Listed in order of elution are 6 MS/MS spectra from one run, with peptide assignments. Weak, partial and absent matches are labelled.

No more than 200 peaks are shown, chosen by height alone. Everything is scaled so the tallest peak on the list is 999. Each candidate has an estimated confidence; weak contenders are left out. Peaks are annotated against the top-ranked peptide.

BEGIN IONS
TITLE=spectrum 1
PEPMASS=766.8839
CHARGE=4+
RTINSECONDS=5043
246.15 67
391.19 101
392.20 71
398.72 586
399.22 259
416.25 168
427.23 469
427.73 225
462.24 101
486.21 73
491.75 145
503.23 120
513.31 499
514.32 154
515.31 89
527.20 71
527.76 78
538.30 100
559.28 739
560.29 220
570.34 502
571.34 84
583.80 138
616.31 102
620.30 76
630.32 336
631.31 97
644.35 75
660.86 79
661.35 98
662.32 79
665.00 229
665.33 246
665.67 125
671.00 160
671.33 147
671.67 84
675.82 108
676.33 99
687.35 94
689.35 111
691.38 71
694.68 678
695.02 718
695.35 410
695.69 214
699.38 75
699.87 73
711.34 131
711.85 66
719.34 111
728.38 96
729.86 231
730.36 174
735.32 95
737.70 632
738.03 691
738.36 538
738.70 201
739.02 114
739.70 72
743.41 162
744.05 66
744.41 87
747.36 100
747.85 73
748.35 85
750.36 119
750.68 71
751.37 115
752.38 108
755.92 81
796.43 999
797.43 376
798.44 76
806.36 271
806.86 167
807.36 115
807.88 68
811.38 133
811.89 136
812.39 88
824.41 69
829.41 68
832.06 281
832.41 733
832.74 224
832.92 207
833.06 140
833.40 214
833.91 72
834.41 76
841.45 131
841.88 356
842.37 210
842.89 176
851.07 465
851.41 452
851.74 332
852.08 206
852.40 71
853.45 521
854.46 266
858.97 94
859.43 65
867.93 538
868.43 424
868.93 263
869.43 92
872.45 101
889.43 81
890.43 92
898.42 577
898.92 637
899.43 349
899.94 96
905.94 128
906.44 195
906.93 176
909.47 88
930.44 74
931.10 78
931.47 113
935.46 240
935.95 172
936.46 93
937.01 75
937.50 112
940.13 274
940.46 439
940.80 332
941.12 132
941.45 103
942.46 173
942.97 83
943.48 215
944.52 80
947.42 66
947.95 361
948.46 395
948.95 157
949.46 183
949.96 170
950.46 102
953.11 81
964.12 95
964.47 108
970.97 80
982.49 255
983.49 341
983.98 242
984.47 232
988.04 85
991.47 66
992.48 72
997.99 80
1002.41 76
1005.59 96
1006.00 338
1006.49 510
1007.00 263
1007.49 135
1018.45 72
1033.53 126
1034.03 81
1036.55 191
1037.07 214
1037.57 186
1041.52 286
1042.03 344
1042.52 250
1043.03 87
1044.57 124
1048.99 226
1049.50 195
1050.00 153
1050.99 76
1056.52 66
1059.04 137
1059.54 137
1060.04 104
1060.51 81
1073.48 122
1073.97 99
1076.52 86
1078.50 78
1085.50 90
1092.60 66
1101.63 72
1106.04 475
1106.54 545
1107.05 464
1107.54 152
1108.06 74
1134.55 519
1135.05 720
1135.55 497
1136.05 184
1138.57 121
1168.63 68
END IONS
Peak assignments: [(246.15, "y2 +AR"), (513.31, "y5 +PGL"), (570.34, "y6 +G"), (699.38, "y7 +E"), (796.43, "y8 +P"), (398.72, "y8(2+)"), (853.45, "y9 +G"), (427.23, "y9(2+)"), (982.49, "y10 +Q(deam)"), (491.75, "y10(2+)"), (1056.52, "y20(2+)"), (738.36, "y28(4+)"), (583.80, "b11(2+)"), (905.94, "b16(2+)"), (1006.00, "b18(2+) +SL"), (671.00, "b18(3+)"), (1041.52, "b19(2+) +A"), (694.68, "b19(3+)"), (1106.04, "b20(2+) +Q(deam)"), (737.70, "b20(3+)"), (1134.55, "b21(2+) +G"), (832.06, "b23(3+) +PE"), (851.07, "b24(3+) +G"), (940.13, "b27(3+) +PGL"), (997.99, "y19-18(2+)"), (1076.52, "y21-17(2+)"), (832.41, "b15-18(2+)"), (399.22, "y8(2+) iso1"), (427.73, "y9(2+) iso1"), (514.32, "y5 iso1"), (571.34, "y6 iso1"), (671.33, "b18(3+) iso1"), (671.67, "b18(3+) iso2"), (695.02, "b19(3+) iso1"), (695.35, "b19(3+) iso2"), (695.69, "b19(3+) iso3"), (738.03, "b20(3+) iso1"), (797.43, "y8 iso1"), (851.41, "b24(3+) iso1"), (851.74, "b24(3+) iso2"), (852.08, "b24(3+) iso3"), (854.46, "y9 iso1"), (906.44, "b16(2+) iso1"), (906.93, "b16(2+) iso2"), (940.46, "b27(3+) iso1"), (983.49, "y10 iso1"), (1006.49, "b18(2+) iso1"), (1007.00, "b18(2+) iso2"), (1042.03, "b19(2+) iso1"), (1042.52, "b19(2+) iso2"), (1043.03, "b19(2+) iso3"), (1106.54, "b20(2+) iso1"), (1107.05, "b20(2+) iso2"), (1135.05, "b21(2+) iso1"), (1135.55, "b21(2+) iso2"), (1136.05, "b21(2+) iso3")]
Potential peptides: {"IHVGDYPIGVDPDRFESLAQ(deam)GPEGPGLAR at M+1": 0.90}
Chemical formula: C136H207N37O44 | Residues the ladder does not order: H2-G9, V10-D11, P12-E16, S17-L18, P25-L27, A28-R29

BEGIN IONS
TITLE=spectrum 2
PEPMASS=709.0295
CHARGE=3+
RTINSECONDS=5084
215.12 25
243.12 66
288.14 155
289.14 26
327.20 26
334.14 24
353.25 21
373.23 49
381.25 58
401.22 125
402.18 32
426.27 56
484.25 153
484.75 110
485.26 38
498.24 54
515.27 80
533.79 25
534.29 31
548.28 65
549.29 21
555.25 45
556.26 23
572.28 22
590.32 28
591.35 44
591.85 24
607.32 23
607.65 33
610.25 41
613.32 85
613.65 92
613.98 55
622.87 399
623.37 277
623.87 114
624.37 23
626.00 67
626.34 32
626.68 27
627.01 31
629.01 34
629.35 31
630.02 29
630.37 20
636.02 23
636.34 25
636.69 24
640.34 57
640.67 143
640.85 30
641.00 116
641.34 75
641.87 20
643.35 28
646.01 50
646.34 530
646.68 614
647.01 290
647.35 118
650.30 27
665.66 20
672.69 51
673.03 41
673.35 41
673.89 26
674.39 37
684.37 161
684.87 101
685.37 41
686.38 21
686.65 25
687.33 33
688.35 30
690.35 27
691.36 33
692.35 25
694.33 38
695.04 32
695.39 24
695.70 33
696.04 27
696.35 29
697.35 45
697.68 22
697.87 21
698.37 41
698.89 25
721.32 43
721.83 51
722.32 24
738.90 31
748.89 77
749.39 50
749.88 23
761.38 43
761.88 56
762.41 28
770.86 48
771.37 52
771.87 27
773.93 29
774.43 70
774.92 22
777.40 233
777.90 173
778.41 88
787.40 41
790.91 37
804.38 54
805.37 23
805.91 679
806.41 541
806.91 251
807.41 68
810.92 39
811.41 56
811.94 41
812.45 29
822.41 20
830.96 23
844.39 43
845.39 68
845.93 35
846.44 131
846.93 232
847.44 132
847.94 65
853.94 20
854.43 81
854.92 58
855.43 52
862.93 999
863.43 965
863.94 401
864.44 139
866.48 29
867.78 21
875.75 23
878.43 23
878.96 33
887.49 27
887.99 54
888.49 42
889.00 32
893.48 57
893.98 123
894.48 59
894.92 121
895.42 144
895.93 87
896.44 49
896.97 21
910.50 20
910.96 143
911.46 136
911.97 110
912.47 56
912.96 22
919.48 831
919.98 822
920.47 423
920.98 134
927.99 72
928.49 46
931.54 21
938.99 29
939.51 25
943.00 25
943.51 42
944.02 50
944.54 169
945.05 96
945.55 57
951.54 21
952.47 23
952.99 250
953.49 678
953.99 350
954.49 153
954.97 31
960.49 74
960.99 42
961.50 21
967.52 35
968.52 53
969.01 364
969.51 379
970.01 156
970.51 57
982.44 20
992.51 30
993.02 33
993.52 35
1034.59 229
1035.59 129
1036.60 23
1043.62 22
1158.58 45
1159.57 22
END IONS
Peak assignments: [(484.25, "y8(2+)"), (533.79, "y9(2+) +V"), (684.37, "y12(2+) +STL"), (748.89, "y13(2+) +E"), (777.40, "y14(2+) +G"), (805.91, "y15(2+) +G"), (862.93, "y16(2+) +N"), (919.48, "y17(2+) +I"), (613.32, "y17(3+)"), (969.01, "y18(2+) +V"), (646.34, "y18(3+)"), (288.14, "b3 +GMV"), (401.22, "b4 +I"), (515.27, "b5 +N"), (572.28, "b6 +G"), (1158.58, "b12"), (854.43, "y16-17(2+)"), (910.96, "y17-17(2+)"), (960.49, "y18-17(2+)"), (498.24, "b5-17"), (555.25, "b6-17"), (373.23, "a4"), (327.20, "internal-VIN"), (289.14, "b3 iso1"), (484.75, "y8(2+) iso1"), (485.26, "y8(2+) iso2"), (534.29, "y9(2+) iso1"), (556.26, "b6-17 iso1"), (613.65, "y17(3+) iso1"), (613.98, "y17(3+) iso2"), (646.68, "y18(3+) iso1"), (647.01, "y18(3+) iso2"), (647.35, "y18(3+) iso3"), (684.87, "y12(2+) iso1"), (685.37, "y12(2+) iso2"), (749.39, "y13(2+) iso1"), (777.90, "y14(2+) iso1"), (778.41, "y14(2+) iso2"), (806.41, "y15(2+) iso1"), (806.91, "y15(2+) iso2"), (807.41, "y15(2+) iso3"), (854.92, "y16-17(2+) iso1"), (863.43, "y16(2+) iso1"), (863.94, "y16(2+) iso2"), (864.44, "y16(2+) iso3"), (911.46, "y17-17(2+) iso1"), (911.97, "y17-17(2+) iso2"), (912.47, "y17-17(2+) iso3"), (919.98, "y17(2+) iso1"), (920.47, "y17(2+) iso2"), (920.98, "y17(2+) iso3"), (960.99, "y18-17(2+) iso1"), (961.50, "y18-17(2+) iso2"), (969.51, "y18(2+) iso1"), (970.01, "y18(2+) iso2"), (970.51, "y18(2+) iso3")]
Potential peptides: {"GMVINGGESTLVPFFGSEKR": 0.99}
Chemical formula: C94H149N25O29S | Error: -0.3 ppm | Residues the ladder does not order: G1-M2, S9-L11, P13-R20

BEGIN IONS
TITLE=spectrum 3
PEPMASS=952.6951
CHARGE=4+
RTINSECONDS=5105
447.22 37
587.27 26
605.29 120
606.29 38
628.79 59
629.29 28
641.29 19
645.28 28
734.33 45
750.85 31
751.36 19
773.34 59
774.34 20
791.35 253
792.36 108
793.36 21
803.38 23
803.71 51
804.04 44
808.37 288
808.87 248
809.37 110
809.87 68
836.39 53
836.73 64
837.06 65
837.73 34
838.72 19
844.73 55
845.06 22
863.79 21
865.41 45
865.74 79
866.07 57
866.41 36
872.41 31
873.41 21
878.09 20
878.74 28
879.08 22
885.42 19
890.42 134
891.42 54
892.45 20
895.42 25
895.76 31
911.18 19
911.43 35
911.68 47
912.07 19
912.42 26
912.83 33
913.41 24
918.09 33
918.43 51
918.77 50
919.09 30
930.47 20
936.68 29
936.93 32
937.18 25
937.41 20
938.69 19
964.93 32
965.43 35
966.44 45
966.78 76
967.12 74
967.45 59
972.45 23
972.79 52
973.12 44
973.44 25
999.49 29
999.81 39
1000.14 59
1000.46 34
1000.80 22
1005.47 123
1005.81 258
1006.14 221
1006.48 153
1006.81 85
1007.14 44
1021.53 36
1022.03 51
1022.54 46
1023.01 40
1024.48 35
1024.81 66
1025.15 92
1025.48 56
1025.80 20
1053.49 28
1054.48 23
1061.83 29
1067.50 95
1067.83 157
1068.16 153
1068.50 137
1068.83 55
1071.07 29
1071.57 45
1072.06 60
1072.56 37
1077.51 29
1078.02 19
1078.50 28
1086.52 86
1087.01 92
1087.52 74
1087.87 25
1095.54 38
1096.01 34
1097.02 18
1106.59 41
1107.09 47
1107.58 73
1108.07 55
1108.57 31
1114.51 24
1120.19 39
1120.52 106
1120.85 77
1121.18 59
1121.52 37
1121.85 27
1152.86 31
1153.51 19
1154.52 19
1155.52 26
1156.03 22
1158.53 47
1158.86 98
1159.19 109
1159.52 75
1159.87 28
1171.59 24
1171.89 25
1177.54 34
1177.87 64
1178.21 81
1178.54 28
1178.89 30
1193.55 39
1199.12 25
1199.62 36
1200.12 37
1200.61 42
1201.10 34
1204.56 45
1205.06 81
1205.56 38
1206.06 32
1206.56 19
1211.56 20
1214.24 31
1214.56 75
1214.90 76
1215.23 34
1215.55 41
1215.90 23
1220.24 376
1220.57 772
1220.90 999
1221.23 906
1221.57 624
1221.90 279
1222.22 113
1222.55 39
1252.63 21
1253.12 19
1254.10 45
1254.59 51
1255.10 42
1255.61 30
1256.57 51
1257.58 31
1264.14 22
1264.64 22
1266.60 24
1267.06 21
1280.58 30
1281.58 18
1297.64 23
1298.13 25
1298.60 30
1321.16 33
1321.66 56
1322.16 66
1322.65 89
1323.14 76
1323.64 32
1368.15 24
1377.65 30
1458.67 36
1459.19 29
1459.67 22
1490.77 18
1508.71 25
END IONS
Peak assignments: [(447.22, "y4"), (605.29, "y6 +GT"), (734.33, "y7 +E"), (791.35, "y8 +G"), (890.42, "y9 +V"), (1053.49, "y10 +Y"), (1211.56, "y12 +GT"), (1298.60, "y13 +S"), (1095.54, "y21(2+)"), (1256.57, "b11"), (628.79, "b11(2+)"), (750.85, "b13(2+) +PF"), (808.37, "b14(2+) +D"), (964.93, "b17(2+) +PES"), (1204.56, "b21(2+)"), (803.38, "b21(3+)"), (1254.10, "b22(2+) +V"), (836.39, "b22(3+)"), (865.41, "b23(3+) +S"), (918.09, "b25(3+) +GT"), (972.45, "b26(3+) +Y"), (1005.47, "b27(3+) +V"), (1024.48, "b28(3+) +G"), (1067.50, "b29(3+) +E"), (1086.52, "b30(3+) +G"), (1120.19, "b31(3+) +T"), (1158.53, "b32(3+) +D"), (1177.54, "b33(3+) +G"), (1220.24, "b34(3+) +K"), (587.27, "y6-18"), (773.34, "y8-18"), (774.34, "y8-17"), (872.41, "y9-18"), (1193.55, "y12-18"), (1280.58, "y13-18"), (641.29, "y13-17(2+)"), (1266.60, "y24-17(2+)"), (912.42, "b16-18(2+)"), (1368.15, "b25-17(2+)"), (606.29, "y6 iso1"), (629.29, "b11(2+) iso1"), (751.36, "b13(2+) iso1"), (792.36, "y8 iso1"), (793.36, "y8 iso2"), (803.71, "b21(3+) iso1"), (804.04, "b21(3+) iso2"), (808.87, "b14(2+) iso1"), (809.37, "b14(2+) iso2"), (809.87, "b14(2+) iso3"), (836.73, "b22(3+) iso1"), (837.06, "b22(3+) iso2"), (865.74, "b23(3+) iso1"), (866.07, "b23(3+) iso2"), (866.41, "b23(3+) iso3"), (873.41, "y9-18 iso1"), (891.42, "y9 iso1"), (918.43, "b25(3+) iso1"), (918.77, "b25(3+) iso2"), (965.43, "b17(2+) iso1"), (972.79, "b26(3+) iso1"), (973.12, "b26(3+) iso2"), (973.44, "b26(3+) iso3"), (1005.81, "b27(3+) iso1"), (1006.14, "b27(3+) iso2"), (1006.48, "b27(3+) iso3"), (1024.81, "b28(3+) iso1"), (1025.15, "b28(3+) iso2"), (1025.48, "b28(3+) iso3"), (1067.83, "b29(3+) iso1"), (1068.16, "b29(3+) iso2"), (1068.50, "b29(3+) iso3"), (1120.52, "b31(3+) iso1"), (1120.85, "b31(3+) iso2"), (1121.18, "b31(3+) iso3"), (1158.86, "b32(3+) iso1"), (1159.19, "b32(3+) iso2"), (1159.52, "b32(3+) iso3"), (1177.87, "b33(3+) iso1"), (1178.21, "b33(3+) iso2"), (1178.54, "b33(3+) iso3"), (1205.06, "b21(2+) iso1"), (1205.56, "b21(2+) iso2"), (1206.06, "b21(2+) iso3"), (1220.57, "b34(3+) iso1"), (1220.90, "b34(3+) iso2"), (1221.23, "b34(3+) iso3"), (1257.58, "b11 iso1"), (1281.58, "y13-18 iso1")]
Potential peptides: {"SLKEHMVNGMEPFDPESPPWVVSGTYVGEGTDGKQ at M+3": 0.99}
Chemical formula: C167H250N42O56S2 | Residues the ladder does not order: S1-E11, P12-F13, P15-S17, P18-V21, G24-T25

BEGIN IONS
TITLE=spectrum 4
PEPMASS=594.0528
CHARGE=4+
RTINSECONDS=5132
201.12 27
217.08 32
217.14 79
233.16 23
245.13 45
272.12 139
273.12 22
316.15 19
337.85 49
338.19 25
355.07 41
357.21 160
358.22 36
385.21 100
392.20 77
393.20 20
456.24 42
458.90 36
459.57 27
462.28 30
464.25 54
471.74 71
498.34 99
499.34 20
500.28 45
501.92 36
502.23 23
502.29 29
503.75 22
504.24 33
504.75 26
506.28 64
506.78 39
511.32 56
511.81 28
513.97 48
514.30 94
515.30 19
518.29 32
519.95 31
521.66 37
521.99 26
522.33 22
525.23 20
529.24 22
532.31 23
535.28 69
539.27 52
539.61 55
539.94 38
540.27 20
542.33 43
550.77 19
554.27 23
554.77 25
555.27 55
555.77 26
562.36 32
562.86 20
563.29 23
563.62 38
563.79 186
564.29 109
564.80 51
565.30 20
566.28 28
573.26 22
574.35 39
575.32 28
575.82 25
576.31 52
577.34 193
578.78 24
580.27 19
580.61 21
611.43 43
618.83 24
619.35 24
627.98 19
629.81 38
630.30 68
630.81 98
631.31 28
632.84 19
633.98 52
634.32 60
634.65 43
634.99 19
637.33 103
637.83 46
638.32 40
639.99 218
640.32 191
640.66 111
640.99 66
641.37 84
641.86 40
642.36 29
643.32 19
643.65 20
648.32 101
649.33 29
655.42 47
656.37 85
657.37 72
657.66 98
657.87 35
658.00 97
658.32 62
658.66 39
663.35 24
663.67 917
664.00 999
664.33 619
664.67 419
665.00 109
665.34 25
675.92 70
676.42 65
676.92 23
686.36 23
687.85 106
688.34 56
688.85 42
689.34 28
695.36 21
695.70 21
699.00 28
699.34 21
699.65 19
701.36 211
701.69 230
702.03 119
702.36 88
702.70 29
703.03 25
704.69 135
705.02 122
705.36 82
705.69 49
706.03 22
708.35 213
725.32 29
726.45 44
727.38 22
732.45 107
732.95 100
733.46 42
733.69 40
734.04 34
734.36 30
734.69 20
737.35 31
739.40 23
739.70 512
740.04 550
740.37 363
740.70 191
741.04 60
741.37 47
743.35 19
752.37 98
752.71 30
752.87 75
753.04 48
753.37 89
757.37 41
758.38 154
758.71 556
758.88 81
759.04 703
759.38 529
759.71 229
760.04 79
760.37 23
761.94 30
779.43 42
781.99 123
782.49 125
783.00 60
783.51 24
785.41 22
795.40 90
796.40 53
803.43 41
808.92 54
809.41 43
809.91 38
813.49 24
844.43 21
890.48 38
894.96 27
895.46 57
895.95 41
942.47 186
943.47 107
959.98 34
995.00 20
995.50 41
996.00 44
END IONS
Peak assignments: [(506.28, "y9(2+)"), (337.85, "y9(3+)"), (563.79, "y10(2+) +N(deam)"), (637.33, "y11(2+) +F"), (687.85, "y12(2+) +T"), (458.90, "y12(3+)"), (752.37, "y13(2+) +Q(deam)"), (501.92, "y13(3+)"), (808.92, "y14(2+) +I"), (539.61, "y14(3+)"), (844.43, "y15(2+) +A"), (563.29, "y15(3+)"), (894.96, "y16(2+) +T"), (639.99, "y17(3+) +E"), (995.00, "y18(2+) +A"), (663.67, "y18(3+)"), (701.36, "y19(3+) +I"), (739.70, "y20(3+) +D"), (758.71, "y21(3+) +G"), (272.12, "b3 +VGD"), (385.21, "b4 +I"), (456.24, "b5 +A"), (757.37, "b8 +ETA"), (733.69, "b21(3+)"), (695.36, "y6-17"), (555.27, "y10-17(2+)"), (357.21, "a4"), (273.12, "b3 iso1"), (338.19, "y9(3+) iso1"), (358.22, "a4 iso1"), (506.78, "y9(2+) iso1"), (539.94, "y14(3+) iso1"), (555.77, "y10-17(2+) iso1"), (563.62, "y15(3+) iso1"), (564.29, "y10(2+) iso1"), (564.80, "y10(2+) iso2"), (637.83, "y11(2+) iso1"), (640.32, "y17(3+) iso1"), (640.66, "y17(3+) iso2"), (640.99, "y17(3+) iso3"), (664.00, "y18(3+) iso1"), (664.33, "y18(3+) iso2"), (664.67, "y18(3+) iso3"), (701.69, "y19(3+) iso1"), (702.03, "y19(3+) iso2"), (702.36, "y19(3+) iso3"), (740.04, "y20(3+) iso1"), (740.37, "y20(3+) iso2"), (740.70, "y20(3+) iso3"), (752.87, "y13(2+) iso1"), (753.37, "y13(2+) iso2"), (759.04, "y21(3+) iso1"), (759.38, "y21(3+) iso2"), (759.71, "y21(3+) iso3"), (809.41, "y14(2+) iso1"), (809.91, "y14(2+) iso2"), (895.46, "y16(2+) iso1"), (895.95, "y16(2+) iso2"), (995.50, "y18(2+) iso1"), (996.00, "y18(2+) iso2")]
Potential peptides: {"VGDIAETAIQ(deam)TFN(deam)GNKVHLGMR": 0.95}
Chemical formula: C102H165N29O34S | Error: +1.1 ppm | Residues the ladder does not order: G14-M21

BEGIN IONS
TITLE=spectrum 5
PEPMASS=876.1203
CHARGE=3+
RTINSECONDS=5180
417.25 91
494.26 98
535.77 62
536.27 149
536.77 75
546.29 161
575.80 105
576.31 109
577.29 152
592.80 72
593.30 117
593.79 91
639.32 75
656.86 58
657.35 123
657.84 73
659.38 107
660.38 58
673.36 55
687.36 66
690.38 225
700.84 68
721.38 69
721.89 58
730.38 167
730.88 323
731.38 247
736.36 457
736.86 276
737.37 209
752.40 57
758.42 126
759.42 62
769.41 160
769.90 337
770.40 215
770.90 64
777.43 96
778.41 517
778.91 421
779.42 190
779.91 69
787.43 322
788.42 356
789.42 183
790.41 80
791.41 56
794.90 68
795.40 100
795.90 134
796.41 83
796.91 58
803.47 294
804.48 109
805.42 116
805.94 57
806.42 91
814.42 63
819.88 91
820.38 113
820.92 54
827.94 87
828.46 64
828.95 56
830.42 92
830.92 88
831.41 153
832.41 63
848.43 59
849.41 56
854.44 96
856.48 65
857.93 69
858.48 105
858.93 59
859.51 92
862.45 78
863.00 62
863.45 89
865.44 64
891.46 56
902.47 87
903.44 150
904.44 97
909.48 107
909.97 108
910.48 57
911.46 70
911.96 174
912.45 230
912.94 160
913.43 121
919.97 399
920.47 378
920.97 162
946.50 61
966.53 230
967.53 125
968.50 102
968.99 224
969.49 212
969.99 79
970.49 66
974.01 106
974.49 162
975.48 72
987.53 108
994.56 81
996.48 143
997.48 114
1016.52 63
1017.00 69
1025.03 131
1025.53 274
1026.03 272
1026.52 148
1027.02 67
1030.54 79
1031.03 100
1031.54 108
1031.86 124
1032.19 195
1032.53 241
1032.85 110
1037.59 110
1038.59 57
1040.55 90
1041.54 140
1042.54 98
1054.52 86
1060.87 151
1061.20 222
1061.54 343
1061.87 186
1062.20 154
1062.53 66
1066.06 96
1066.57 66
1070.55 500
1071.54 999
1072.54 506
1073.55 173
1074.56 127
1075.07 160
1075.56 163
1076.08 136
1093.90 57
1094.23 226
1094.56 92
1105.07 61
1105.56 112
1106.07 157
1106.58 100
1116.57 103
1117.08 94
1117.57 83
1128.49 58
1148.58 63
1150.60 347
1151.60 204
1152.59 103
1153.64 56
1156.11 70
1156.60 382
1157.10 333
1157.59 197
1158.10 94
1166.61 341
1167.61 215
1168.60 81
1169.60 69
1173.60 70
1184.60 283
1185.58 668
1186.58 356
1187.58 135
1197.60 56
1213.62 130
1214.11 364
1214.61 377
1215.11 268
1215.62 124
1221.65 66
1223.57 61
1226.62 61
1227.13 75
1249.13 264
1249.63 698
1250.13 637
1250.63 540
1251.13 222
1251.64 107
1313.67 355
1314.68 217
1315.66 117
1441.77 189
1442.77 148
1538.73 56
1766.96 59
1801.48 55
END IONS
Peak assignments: [(417.25, "y3 +LER"), (546.29, "y4 +E"), (659.38, "y5 +I"), (788.42, "y6 +Q(deam)"), (903.44, "y7 +D"), (974.49, "y8 +A"), (1071.54, "y9 +P"), (536.27, "y9(2+)"), (1185.58, "y10 +N"), (593.30, "y10(2+)"), (730.88, "y12(2+) +FK"), (795.40, "y13(2+) +E"), (912.45, "y15(2+) +YA"), (968.99, "y16(2+) +L"), (1025.53, "y17(2+) +I"), (1156.60, "y19(2+) +YV"), (1214.11, "y20(2+) +D"), (1249.63, "y21(2+) +A"), (577.29, "b5"), (690.38, "b6 +I"), (803.47, "b7 +L"), (966.53, "b8 +Y"), (1037.59, "b9 +A"), (1166.61, "b10 +E"), (1313.67, "b11 +F"), (657.35, "b11(2+)"), (1441.77, "b12 +K"), (721.38, "b12(2+)"), (778.41, "b13(2+) +N"), (862.45, "b15(2+) +PA"), (919.97, "b16(2+) +D"), (1105.56, "b19(2+) +Q(deam)IE"), (1226.62, "b21(2+) +LE"), (1054.52, "y9-17"), (1016.52, "y17-18(2+)"), (1017.00, "y17-17(2+)"), (1066.06, "y18-18(2+)"), (673.36, "b6-17"), (769.41, "b13-18(2+)"), (769.90, "b13-17(2+)"), (911.46, "b16-17(2+)"), (593.79, "y10(2+) iso1"), (731.38, "y12(2+) iso1"), (770.40, "b13-17(2+) iso1"), (770.90, "b13-17(2+) iso2"), (778.91, "b13(2+) iso1"), (779.42, "b13(2+) iso2"), (779.91, "b13(2+) iso3"), (789.42, "y6 iso1"), (795.90, "y13(2+) iso1"), (804.48, "b7 iso1"), (904.44, "y7 iso1"), (912.94, "y15(2+) iso1"), (920.47, "b16(2+) iso1"), (920.97, "b16(2+) iso2"), (969.49, "y16(2+) iso1"), (969.99, "y16(2+) iso2"), (970.49, "y16(2+) iso3"), (975.48, "y8 iso1"), (1026.03, "y17(2+) iso1"), (1026.52, "y17(2+) iso2"), (1027.02, "y17(2+) iso3"), (1038.59, "b9 iso1"), (1066.57, "y18-18(2+) iso1"), (1072.54, "y9 iso1"), (1073.55, "y9 iso2"), (1106.07, "b19(2+) iso1"), (1106.58, "b19(2+) iso2"), (1157.10, "y19(2+) iso1"), (1167.61, "b10 iso1"), (1168.60, "b10 iso2"), (1169.60, "b10 iso3"), (1186.58, "y10 iso1"), (1187.58, "y10 iso2"), (1214.61, "y20(2+) iso1"), (1215.11, "y20(2+) iso2"), (1215.62, "y20(2+) iso3"), (1227.13, "b21(2+) iso1"), (1250.13, "y21(2+) iso1"), (1250.63, "y21(2+) iso2"), (1251.13, "y21(2+) iso3"), (1314.68, "b11 iso1"), (1442.77, "b12 iso1")]
Potential peptides: {"KADYVILYAEFKNPADQ(deam)IELER": 0.98}
Chemical formula: C120H184N28O38 | Error: +2.4 ppm | Residues the ladder does not order: Y4-V5, L20-E21

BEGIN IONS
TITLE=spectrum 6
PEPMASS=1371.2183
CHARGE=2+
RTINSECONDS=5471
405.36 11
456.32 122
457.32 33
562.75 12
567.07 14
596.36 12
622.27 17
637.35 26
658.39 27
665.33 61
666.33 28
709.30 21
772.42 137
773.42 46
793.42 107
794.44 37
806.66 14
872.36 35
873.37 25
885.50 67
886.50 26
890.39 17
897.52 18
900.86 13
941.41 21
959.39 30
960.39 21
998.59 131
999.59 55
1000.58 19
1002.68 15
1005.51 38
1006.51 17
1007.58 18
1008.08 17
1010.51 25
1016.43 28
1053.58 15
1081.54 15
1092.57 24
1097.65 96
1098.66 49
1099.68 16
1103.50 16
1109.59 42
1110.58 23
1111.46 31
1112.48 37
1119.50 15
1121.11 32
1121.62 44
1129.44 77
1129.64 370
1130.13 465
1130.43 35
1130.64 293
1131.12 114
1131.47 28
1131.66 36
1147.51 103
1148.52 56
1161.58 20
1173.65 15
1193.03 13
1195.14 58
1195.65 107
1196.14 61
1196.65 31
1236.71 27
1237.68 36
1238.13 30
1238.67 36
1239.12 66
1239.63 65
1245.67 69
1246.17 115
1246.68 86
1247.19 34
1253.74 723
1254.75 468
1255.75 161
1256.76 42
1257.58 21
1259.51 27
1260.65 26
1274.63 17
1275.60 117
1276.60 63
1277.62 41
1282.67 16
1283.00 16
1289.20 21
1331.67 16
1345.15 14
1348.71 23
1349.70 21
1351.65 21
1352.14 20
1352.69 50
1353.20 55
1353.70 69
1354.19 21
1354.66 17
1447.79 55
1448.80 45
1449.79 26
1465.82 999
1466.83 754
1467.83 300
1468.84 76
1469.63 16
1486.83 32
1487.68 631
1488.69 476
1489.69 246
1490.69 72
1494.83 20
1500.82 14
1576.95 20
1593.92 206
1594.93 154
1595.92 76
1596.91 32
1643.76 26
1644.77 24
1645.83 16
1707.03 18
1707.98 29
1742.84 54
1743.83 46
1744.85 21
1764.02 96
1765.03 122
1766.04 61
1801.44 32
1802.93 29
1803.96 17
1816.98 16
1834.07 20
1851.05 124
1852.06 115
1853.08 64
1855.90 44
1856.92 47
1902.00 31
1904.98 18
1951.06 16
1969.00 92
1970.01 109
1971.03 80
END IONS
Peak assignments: [(456.32, "y4"), (772.42, "y7 +NSD"), (885.50, "y8 +I"), (998.59, "y9 +L"), (1097.65, "y10 +V"), (1253.74, "y12 +GV"), (1465.82, "y14 +PN(deam)"), (1593.92, "y15 +K"), (1764.02, "y17 +GL"), (1851.05, "y18 +S"), (1195.14, "y22(2+)"), (1245.67, "y23(2+) +T"), (1147.51, "b10"), (1275.60, "b11 +K"), (1487.68, "b13 +PN(deam)"), (1643.76, "b15 +GV"), (1742.84, "b16 +V"), (1969.00, "b18 +LI"), (1236.71, "y12-17"), (1447.79, "y14-18"), (1121.11, "y21-17(2+)"), (709.30, "b6-18"), (872.36, "b7-18"), (959.39, "b8-18"), (1257.58, "b11-18"), (1354.66, "b12-18"), (665.33, "internal-PFYSGL"), (457.32, "y4 iso1"), (666.33, "internal-PFYSGL iso1"), (773.42, "y7 iso1"), (886.50, "y8 iso1"), (960.39, "b8-18 iso1"), (999.59, "y9 iso1"), (1000.58, "y9 iso2"), (1098.66, "y10 iso1"), (1195.65, "y22(2+) iso1"), (1196.14, "y22(2+) iso2"), (1196.65, "y22(2+) iso3"), (1246.17, "y23(2+) iso1"), (1246.68, "y23(2+) iso2"), (1247.19, "y23(2+) iso3"), (1254.75, "y12 iso1"), (1255.75, "y12 iso2"), (1256.76, "y12 iso3"), (1276.60, "b11 iso1"), (1448.80, "y14-18 iso1"), (1466.83, "y14 iso1"), (1467.83, "y14 iso2"), (1468.84, "y14 iso3"), (1488.69, "b13 iso1"), (1489.69, "b13 iso2"), (1490.69, "b13 iso3"), (1594.93, "y15 iso1"), (1595.92, "y15 iso2"), (1596.91, "y15 iso3"), (1644.77, "b15 iso1"), (1743.83, "b16 iso1"), (1765.03, "y17 iso1"), (1852.06, "y18 iso1"), (1970.01, "b18 iso1"), (1971.03, "b18 iso2")]
Potential peptides: {"SYTMPFYSGLKPN(deam)GVVLINSDVPIK at M+1": 0.80}

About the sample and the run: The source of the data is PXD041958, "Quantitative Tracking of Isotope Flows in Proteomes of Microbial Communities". The sample: organism: acid mine drainage microbial community; material: biofilm; time: time point 0; setting: laboratory bioreactor, 40 °C, aerobic. Proteolysis was carried out with trypsin. The measurements used LTQ Orbitrap Velos as the mass spectrometer and CID for fragmentation.